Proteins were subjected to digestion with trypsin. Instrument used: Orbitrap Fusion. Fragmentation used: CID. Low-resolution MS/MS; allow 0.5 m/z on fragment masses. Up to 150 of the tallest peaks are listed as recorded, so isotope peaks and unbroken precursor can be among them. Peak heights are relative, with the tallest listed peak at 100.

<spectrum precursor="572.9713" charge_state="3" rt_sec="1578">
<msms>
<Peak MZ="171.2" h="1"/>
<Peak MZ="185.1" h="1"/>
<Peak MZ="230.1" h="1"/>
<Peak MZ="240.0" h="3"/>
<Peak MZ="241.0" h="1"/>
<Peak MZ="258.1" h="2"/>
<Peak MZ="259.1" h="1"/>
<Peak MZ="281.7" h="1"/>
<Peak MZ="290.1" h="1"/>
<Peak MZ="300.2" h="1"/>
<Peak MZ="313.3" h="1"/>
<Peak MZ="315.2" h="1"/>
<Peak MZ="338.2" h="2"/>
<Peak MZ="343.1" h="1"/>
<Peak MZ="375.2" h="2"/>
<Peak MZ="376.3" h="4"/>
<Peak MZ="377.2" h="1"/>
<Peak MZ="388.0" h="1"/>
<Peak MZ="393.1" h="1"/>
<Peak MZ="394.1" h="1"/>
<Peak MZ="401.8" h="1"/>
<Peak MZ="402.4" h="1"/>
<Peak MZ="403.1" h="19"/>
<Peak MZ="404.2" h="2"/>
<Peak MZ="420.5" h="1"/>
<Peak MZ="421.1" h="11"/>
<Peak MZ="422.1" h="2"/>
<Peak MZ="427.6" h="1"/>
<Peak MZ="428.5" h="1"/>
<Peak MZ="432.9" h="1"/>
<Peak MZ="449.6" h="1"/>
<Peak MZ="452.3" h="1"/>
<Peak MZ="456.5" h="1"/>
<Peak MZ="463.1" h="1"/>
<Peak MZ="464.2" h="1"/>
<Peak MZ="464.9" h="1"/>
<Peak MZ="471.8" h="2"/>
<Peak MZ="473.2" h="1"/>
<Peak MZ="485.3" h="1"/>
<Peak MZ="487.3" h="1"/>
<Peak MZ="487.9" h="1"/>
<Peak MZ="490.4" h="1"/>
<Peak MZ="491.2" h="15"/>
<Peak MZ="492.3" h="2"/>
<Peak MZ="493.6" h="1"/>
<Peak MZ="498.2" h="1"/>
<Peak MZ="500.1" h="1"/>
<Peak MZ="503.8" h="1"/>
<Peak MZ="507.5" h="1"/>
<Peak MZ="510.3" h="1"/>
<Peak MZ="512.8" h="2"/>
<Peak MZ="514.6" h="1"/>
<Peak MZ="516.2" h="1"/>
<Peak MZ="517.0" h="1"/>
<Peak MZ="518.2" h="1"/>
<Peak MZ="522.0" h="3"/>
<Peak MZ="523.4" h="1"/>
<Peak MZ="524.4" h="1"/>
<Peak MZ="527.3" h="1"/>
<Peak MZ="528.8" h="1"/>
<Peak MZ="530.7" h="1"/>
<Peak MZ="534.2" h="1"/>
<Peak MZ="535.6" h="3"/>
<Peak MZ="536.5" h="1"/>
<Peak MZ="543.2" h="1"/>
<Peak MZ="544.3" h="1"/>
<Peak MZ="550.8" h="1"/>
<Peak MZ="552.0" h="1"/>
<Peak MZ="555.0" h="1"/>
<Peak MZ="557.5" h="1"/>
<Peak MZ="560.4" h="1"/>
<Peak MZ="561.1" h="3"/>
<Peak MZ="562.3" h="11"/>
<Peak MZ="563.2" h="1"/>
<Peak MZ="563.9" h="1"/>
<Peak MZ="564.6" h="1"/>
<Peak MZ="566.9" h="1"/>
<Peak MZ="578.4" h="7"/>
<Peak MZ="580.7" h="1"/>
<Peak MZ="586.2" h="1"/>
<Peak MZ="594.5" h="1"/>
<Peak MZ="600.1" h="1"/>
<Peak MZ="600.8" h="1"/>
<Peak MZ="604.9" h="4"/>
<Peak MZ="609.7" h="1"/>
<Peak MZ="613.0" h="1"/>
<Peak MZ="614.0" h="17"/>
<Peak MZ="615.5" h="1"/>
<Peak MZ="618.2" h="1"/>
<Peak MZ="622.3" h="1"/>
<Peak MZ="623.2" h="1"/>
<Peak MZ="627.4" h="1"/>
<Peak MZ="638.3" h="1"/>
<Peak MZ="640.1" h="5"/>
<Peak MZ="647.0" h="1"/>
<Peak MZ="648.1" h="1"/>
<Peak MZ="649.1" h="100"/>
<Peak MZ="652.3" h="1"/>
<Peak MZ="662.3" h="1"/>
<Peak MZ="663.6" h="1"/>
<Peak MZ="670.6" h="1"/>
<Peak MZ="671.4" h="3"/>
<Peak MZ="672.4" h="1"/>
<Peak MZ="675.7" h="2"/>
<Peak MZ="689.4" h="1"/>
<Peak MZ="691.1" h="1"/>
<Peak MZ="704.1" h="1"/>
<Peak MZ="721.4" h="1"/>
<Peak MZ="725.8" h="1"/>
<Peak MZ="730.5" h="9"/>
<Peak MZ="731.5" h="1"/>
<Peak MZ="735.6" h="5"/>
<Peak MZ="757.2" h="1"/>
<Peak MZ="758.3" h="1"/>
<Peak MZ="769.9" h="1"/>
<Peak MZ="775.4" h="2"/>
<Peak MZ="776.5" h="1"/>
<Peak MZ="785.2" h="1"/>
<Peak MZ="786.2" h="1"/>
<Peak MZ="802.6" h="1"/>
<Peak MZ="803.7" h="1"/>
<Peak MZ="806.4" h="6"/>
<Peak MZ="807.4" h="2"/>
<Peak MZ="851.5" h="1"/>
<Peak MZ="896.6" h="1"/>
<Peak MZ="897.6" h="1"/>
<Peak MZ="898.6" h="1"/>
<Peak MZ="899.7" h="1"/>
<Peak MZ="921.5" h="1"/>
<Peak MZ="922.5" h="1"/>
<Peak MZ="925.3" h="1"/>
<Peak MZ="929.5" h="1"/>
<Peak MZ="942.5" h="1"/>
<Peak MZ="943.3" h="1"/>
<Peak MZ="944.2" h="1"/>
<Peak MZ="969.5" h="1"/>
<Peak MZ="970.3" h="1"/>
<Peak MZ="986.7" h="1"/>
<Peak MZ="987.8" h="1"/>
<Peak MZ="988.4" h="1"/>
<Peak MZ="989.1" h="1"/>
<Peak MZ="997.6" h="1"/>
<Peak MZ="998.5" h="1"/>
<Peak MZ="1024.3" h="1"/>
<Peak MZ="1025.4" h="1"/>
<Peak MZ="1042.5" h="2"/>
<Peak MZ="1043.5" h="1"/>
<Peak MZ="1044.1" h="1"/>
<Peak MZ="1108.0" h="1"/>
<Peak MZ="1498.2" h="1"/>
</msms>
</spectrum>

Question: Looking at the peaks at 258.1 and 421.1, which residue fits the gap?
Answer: The match is tyrosine (Y): gap 163.0, residue mass 163.1.

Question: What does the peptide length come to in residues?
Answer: It contains 15 residues.

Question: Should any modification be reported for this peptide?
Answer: Yes. Modification entry: acetylation on the N-terminus and a TMT 6/10/11-plex tag on K15.

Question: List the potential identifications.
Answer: (ac)-AGSYPEGAPAVLADK(tmt) (very strong)

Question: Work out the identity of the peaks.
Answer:
649.1  y11(2+)
403.1  b4-H2O
614.0  b13(2+)
491.2  y2
562.3  y3
421.1  b4
730.5  y12(2+)
578.4  b12(2+)
640.1  y11-H2O(2+)
376.3  y1
604.9  b13-H2O(2+)
240.0  b3-H2O
671.4  b14(2+)
522.0  b11(2+)
492.3  y2 isotope
512.8  b11-H2O(2+)
775.4  b8
1042.5  b11
471.8  y7(2+)
258.1  b3
404.2  b4-H2O isotope
422.1  b4 isotope
563.2  y3 isotope
1043.5  b11 isotope
377.2  y1 isotope
776.5  b8 isotope

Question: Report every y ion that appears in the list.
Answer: y1, y2, y3, y7, y11 and y12.